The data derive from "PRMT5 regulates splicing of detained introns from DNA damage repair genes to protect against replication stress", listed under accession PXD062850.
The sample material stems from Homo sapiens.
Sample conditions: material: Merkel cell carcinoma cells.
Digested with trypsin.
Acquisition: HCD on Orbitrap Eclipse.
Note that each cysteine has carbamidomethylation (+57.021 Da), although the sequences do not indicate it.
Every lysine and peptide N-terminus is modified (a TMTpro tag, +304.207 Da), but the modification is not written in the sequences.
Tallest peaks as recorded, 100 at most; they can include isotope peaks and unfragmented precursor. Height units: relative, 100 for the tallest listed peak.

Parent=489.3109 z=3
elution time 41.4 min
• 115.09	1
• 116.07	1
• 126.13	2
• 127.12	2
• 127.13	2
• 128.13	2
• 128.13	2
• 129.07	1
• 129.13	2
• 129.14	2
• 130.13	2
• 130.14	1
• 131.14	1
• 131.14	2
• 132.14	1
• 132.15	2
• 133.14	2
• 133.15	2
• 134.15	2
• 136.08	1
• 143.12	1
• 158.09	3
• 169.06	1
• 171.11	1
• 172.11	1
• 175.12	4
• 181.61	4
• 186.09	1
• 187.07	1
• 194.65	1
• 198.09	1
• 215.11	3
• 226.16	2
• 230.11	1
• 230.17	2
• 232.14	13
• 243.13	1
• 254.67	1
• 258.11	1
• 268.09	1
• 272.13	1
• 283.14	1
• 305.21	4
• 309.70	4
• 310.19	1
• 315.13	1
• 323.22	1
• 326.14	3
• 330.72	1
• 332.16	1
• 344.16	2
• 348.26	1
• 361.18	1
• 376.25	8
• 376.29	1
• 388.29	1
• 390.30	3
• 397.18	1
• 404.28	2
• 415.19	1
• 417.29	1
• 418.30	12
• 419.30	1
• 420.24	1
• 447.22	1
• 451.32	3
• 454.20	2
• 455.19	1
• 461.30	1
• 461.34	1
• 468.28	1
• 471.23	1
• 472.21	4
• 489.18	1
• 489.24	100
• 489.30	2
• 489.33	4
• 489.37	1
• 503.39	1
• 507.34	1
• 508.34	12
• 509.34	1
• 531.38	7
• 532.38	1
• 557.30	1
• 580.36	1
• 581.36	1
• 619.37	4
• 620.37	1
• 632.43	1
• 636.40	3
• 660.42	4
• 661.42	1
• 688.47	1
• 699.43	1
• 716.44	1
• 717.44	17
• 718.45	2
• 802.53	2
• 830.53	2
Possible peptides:
1) LLEGLQGK (99%)
Molecular formula: C54[13C]14H118N12[15N]4O18
Calculated mass: 1464.9161 Da
Explained intensity: 39%
Cleavages seen: 7 of 7
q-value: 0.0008
Species: Homo sapiens
Measured neutral mass: 1464.911 Da
Stretches of unproven order: none
Peak labels: reporter = 126.13 | reporter = 127.12 | reporter = 127.13 | reporter = 128.13 | reporter = 128.13 | reporter = 129.13 | reporter = 129.14 | reporter = 130.13 | reporter = 130.14 | reporter = 131.14 | reporter = 131.14 | reporter = 132.14 | reporter = 132.15 | reporter = 133.14 | reporter = 133.15 | reporter = 134.15 | int(GL-CO) = 143.12 | int(QG-CO) = 158.09 | int(EG-H2O) = 169.06 | int(GL) = 171.11 | int(QG) = 186.09 | int(EG) = 187.07 | y1²⁺ = 226.16 | int(LE) = 243.13 | y2²⁺ = 254.67 | tag ion = 305.21 | y3-NH3²⁺ = 310.19 | a1 = 390.30 | b1 = 418.30 | b1 13C = 419.30 | y1 = 451.32 | y6²⁺ = 468.28 | a2 = 503.39 | y2 = 508.34 | y2 13C = 509.34 | b2 = 531.38 | b2 13C = 532.38 | y3-NH3 = 619.37 | y3-NH3 13C = 620.37 | a3 = 632.43 | y3 = 636.40 | b3 = 660.42 | b3 13C = 661.42 | b4-H2O = 699.43 | b4 = 717.44 | b4 13C = 718.45 | a5 = 802.53 | b5 = 830.53